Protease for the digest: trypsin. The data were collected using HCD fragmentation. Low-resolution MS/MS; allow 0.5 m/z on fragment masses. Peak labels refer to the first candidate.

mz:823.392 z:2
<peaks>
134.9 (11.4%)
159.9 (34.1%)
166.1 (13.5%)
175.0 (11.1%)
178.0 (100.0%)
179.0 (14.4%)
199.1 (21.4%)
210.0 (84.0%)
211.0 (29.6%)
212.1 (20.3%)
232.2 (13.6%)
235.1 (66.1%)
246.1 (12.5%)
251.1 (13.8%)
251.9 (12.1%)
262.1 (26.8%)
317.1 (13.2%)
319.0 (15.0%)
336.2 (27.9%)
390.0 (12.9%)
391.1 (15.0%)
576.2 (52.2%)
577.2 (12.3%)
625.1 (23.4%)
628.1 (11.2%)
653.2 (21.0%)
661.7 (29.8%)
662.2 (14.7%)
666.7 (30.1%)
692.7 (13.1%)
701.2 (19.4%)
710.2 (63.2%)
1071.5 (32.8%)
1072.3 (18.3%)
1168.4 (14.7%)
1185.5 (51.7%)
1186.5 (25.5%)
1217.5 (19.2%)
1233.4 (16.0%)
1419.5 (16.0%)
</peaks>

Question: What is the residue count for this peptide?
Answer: It contains 14 residues.

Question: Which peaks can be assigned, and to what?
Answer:
y1	175.0
a2	199.1
y3	391.1
y5	576.2
y5 isotope	577.2
y11 2+	661.7
y12-H2O 2+	701.2
y12 2+	710.2
y9	1071.5
y9 isotope	1072.3
y10-NH3	1168.4
y10	1185.5
y10 isotope	1186.5
y12	1419.5

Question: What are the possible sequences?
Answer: LIPHNGYC[+57.0215]DGKSER
Conf.: secure